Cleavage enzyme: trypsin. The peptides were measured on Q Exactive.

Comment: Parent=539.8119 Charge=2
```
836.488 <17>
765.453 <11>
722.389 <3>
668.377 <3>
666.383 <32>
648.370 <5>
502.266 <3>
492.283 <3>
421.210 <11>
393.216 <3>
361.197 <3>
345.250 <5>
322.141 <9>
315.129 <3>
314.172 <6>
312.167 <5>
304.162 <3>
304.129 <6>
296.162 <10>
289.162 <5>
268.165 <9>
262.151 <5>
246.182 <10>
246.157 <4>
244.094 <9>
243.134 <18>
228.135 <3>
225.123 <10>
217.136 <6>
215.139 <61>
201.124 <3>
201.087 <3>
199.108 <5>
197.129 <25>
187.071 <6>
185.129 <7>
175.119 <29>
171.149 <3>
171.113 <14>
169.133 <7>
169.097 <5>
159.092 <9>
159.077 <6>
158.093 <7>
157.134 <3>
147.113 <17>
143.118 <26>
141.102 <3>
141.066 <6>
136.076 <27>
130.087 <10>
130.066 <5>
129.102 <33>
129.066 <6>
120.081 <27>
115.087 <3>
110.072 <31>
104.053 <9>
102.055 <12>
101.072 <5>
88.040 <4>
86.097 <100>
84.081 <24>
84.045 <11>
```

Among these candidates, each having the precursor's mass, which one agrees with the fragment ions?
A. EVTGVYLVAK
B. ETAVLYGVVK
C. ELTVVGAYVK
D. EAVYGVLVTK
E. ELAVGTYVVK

E.

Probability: 99%
Annotation: 147.113 = y1; 246.182 = y2; 345.250 = y3; 666.383 = y6; 765.453 = y7; 836.488 = y8; 243.134 = b2; 314.172 = b3; 129.102 = y1-H2O; 130.087 = y1-NH3; 648.370 = y6-H2O; 225.123 = b2-H2O; 296.162 = b3-H2O; 102.055 = a1; 215.139 = a2; 141.066 = int GT-H2O; 143.118 = int AV-CO; 157.134 = int LA-CO; 159.077 = int GT; 171.113 = int AV; 185.129 = int LA; 228.135 = int AVG; 304.129 = int GTY-H2O; 322.141 = int GTY; 421.210 = int VGTY; 84.045 = E-H2O immonium; 84.081 = K-NH3 immonium; 86.097 = L/I immonium; 136.076 = Y immonium